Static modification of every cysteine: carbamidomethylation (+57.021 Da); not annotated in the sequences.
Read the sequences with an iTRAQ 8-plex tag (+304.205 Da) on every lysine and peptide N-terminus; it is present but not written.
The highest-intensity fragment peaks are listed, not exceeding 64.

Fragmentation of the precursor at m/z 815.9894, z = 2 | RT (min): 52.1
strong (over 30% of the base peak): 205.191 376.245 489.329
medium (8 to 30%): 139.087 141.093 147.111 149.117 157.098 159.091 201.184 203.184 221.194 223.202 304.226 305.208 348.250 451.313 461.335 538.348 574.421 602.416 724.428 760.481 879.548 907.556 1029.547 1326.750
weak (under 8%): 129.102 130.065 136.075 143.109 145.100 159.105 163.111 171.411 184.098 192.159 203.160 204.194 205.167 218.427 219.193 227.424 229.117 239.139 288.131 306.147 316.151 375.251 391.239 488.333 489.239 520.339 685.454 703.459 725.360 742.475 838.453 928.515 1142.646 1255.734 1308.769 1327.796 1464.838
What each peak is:
376.25: b1
489.33: b2
602.42: b3
538.35: y2
760.48: b5
159.09: imm W
451.31: y1
461.34: a2
907.56: b6
724.43: y3
348.25: a1
574.42: a3
1029.55: y6
703.46: b4
928.52: y5
685.45: b4-H2O
1142.65: y7
742.48: b5-H2O
1255.73: y8
520.34: y2-H2O
Suggested sequence: ALITGFWSK
Certainty: 99%
Competing matches: -
Formula: C64[13C]14H123N17[15N]2O18
Theoretical neutral mass: 1629.9704 Da
Precursor mass error: -3.8 ppm
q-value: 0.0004

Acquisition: The biological source of the sample is Capra hircus. Sample details: strain: Anhui white goat; material: ovary; itraq mix: prepubertal and pubertal ovaries. Digest: trypsin. What were the spectra measured on? Q Exactive HF.